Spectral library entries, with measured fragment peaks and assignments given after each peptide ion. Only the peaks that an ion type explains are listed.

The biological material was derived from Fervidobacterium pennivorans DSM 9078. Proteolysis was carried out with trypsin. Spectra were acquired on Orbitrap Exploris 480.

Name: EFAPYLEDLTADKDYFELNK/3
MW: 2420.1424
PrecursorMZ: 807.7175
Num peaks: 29
120.081 100 imm. F
129.102 43 y1-H2O
136.076 33 imm. Y
147.112 17 y1
244.130 12 y2-NH3
249.124 88 a2
259.109 17 b2-H2O
261.157 22 y2
277.119 38 b2
374.205 12 internal-PYL
503.254 12 internal-PYLE
613.283 18 y10-NH3 2+
618.275 18 internal-PYLED
692.002 20 y17 3+
777.390 18 y13-H2O 2+
786.385 12 y13 2+
813.406 12 y6
850.901 16 y14 2+
907.453 32 y15 2+
928.445 16 y7
988.983 12 y16 2+
989.485 27 y16 2+ isotope
1037.499 22 y17 2+
1039.496 14 y8-NH3
1146.566 18 y19 2+
1171.562 11 y9
1242.595 19 y10
1343.650 18 y11
1571.754 11 y13
Est. probability: 0.99

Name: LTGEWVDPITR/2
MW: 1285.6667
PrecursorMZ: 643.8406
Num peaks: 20
141.065 6 internal-TG-H2O
159.076 12 internal-TG
159.092 30 imm. W
175.119 21 y1
183.149 9 internal-PI-CO
187.072 7 internal-GE
187.144 27 a2
197.128 12 b2-H2O
211.143 9 internal-PI
215.139 33 b2
254.151 21 b3-H2O
288.119 8 internal-TGE
373.151 7 internal-GEW
401.201 6 b4
486.303 100 y4
601.330 32 y5
700.395 34 y6
886.474 46 y7
1072.541 54 y9
1173.592 13 y10
Est. probability: 0.99

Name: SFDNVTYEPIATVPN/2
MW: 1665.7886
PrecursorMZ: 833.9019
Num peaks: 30
120.081 4 imm. F
133.061 6 y1
136.076 3 imm. Y
183.149 5 internal-PI-CO
201.124 1 internal-VT
207.112 4 a2
211.144 3 internal-PI
213.087 10 y2-NH3
230.114 100 y2
235.108 2 b2
282.181 4 internal-PIA
293.113 1 internal-YE
329.187 2 y3
350.136 1 b3
377.145 1 internal-FDN
464.179 3 b4
482.296 2 internal-PIATV
535.253 2 a5
545.238 1 b5-H2O
546.220 3 b5-NH3
563.245 6 b5
646.280 2 b6-H2O
664.298 1 b6
711.396 2 y7
809.347 2 b7-H2O
810.332 2 b7-NH3
827.365 1 b7
938.384 2 b8-H2O
939.374 4 b8-NH3
956.399 5 b8
Est. probability: 0.99

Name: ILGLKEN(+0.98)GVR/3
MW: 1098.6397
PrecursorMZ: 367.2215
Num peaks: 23
143.118 73 internal-LG-CO
158.093 7 y1-NH3
171.113 19 internal-LG
175.119 29 y1
199.180 73 a2
227.175 12 b2
240.134 6 internal-KE-H2O
242.186 8 internal-LK
258.144 5 internal-KE
284.196 5 b3
331.208 84 y3
343.677 18 y6-NH3 2+
352.190 56 y6 2+
373.171 6 internal-KEN(+0.98)
408.733 14 y7 2+
437.243 56 y8 2+
446.235 60 y4
493.785 45 y9 2+
557.263 11 y5-H2O
575.276 100 y5
703.371 56 y6
816.460 6 y7
873.481 10 y8
Est. probability: 0.99